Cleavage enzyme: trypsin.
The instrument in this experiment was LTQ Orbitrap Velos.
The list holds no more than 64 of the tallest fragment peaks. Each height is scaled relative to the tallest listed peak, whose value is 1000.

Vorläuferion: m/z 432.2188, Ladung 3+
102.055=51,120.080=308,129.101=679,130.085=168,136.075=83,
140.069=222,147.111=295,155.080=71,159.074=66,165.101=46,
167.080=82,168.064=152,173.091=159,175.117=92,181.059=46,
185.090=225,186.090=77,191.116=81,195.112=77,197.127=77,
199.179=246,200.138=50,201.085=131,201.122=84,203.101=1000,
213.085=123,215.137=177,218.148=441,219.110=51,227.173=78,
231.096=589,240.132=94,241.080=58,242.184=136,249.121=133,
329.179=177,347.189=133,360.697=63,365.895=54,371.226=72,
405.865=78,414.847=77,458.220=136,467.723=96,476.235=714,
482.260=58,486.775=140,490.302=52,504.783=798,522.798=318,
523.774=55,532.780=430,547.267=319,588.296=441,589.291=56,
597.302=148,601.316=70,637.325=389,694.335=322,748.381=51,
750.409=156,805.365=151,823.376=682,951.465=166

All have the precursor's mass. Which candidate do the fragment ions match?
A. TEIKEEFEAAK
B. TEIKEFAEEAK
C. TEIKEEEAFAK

Candidate B.

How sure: 0.99
Interpreted peaks: E immonium (102.055) | F immonium (120.080) | y1-H2O (129.101) | y1-NH3 (130.085) | y1 (147.111) | internal AE-CO (173.091) | internal FA-CO (191.116) | y2-H2O (200.138) | internal AE (201.085) | y2-NH3 (201.122) | a2 (203.101) | b2-H2O (213.085) | y2 (218.148) | internal FA (219.110) | b2 (231.096) | internal IK (242.184) | y3-H2O (329.179) | y3 (347.189) | internal EIK (371.226) | y4-H2O (458.220) | y8-NH3 2+ (467.723) | y4 (476.235) | y9-H2O 2+ (523.774) | y9 2+ (532.780) | y5 (547.267) | y10-H2O 2+ (588.296) | y10 2+ (597.302) | b5 (601.316) | y6 (694.335) | b6 (748.381) | y7-H2O (805.365) | y7 (823.376) | y8 (951.465)